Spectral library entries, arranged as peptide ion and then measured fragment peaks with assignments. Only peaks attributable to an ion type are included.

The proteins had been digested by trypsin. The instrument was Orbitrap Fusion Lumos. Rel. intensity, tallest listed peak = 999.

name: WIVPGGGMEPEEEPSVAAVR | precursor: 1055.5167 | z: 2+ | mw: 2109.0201
	picco 104.05 int. 12 [imm(M)]
	picco 155.08 int. 15 [internal PG]
	picco 159.09 int. 28 [imm(W)]
	picco 175.12 int. 60 [y1]
	picco 212.10 int. 40 [internal PGG]
	picco 259.09 int. 11 [internal EE]
	picco 261.09 int. 16 [internal ME]
	picco 269.12 int. 90 [internal PGGG]
	picco 272.18 int. 480 [a2]
	picco 300.17 int. 285 [b2]
	picco 303.11 int. 16 [internal GGGM]
	picco 345.22 int. 28 [y3]
	picco 356.15 int. 17 [internal EPE]
	picco 399.23 int. 30 [b3]
	picco 400.16 int. 92 [internal PGGGM]
	picco 416.26 int. 49 [y4]
	picco 426.23 int. 10 [internal PSVAA]
	picco 485.19 int. 27 [internal EPEE]
	picco 529.21 int. 224 [internal PGGGME]
	picco 699.41 int. 333 [y7]
	picco 828.46 int. 113 [y8]
	picco 847.39 int. 22 [y17-18^2]
	picco 957.50 int. 107 [y9]
	picco 1086.54 int. 43 [y10]
	picco 1166.57 int. 16 [y11-17]
	picco 1183.59 int. 999 [y11]
	picco 1312.63 int. 126 [y12]
	picco 1443.68 int. 30 [y13]
	picco 1500.69 int. 18 [y14]
	picco 1557.72 int. 43 [y15]
	picco 1614.73 int. 31 [y16]
	picco 1711.79 int. 508 [y17]
Chance of being right: 99%

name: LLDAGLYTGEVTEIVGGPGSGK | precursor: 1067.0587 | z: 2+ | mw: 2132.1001
	picco 136.08 int. 55 [imm(Y)]
	picco 187.07 int. 53 [internal DA]
	picco 199.18 int. 178 [a2]
	picco 227.17 int. 84 [b2]
	picco 242.15 int. 121 [internal AGL]
	picco 244.09 int. 223 [internal DAG]
	picco 291.16 int. 57 [y3]
	picco 342.20 int. 228 [b3]
	picco 357.18 int. 356 [internal LDAG]
	picco 445.24 int. 447 [y5]
	picco 470.26 int. 189 [b5]
	picco 502.26 int. 287 [y6]
	picco 559.28 int. 999 [y7]
	picco 658.35 int. 399 [y8]
	picco 771.43 int. 189 [y9]
	picco 900.48 int. 114 [y10]
	picco 1001.52 int. 290 [y11]
	picco 1100.59 int. 159 [y12]
	picco 1286.65 int. 88 [y14]
	picco 1387.69 int. 271 [y15]
	picco 1550.75 int. 101 [y16]
Chance of being right: 99%

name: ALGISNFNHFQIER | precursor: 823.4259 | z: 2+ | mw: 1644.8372
	picco 110.07 int. 34 [imm(H)]
	picco 120.08 int. 21 [imm(F)]
	picco 143.12 int. 164 [internal LG-28]
	picco 157.13 int. 253 [a2]
	picco 171.11 int. 44 [internal LG]
	picco 175.12 int. 178 [y1]
	picco 185.13 int. 189 [b2]
	picco 202.08 int. 42 [internal SN]
	picco 242.15 int. 401 [b3]
	picco 258.14 int. 43 [internal GIS]
	picco 262.12 int. 19 [internal NF]
	picco 276.13 int. 19 [internal FQ]
	picco 304.16 int. 102 [y2]
	picco 327.24 int. 128 [a4]
	picco 355.23 int. 29 [b4]
	picco 399.18 int. 20 [internal FNH]
	picco 417.25 int. 108 [y3]
	picco 545.30 int. 165 [y4]
	picco 692.37 int. 315 [y5]
	picco 812.41 int. 21 [y6-17]
	picco 829.43 int. 374 [y6]
	picco 926.46 int. 78 [y7-17]
	picco 943.47 int. 432 [y7]
	picco 1072.52 int. 27 [y8-18]
	picco 1073.52 int. 28 [y8-17]
	picco 1090.54 int. 265 [y8]
	picco 1101.54 int. 31 [b10]
	picco 1187.56 int. 64 [y9-17]
	picco 1204.58 int. 331 [y9]
	picco 1229.61 int. 23 [b11]
	picco 1274.59 int. 270 [y10-17]
	picco 1291.61 int. 999 [y10]
	picco 1404.71 int. 88 [y11]
	picco 1444.70 int. 164 [y12-17]
	picco 1461.72 int. 346 [y12]
	picco 1557.77 int. 36 [y13-17]
	picco 1574.81 int. 69 [y13]
	picco 1645.84 int. 199 [precursor]
Chance of being right: 99%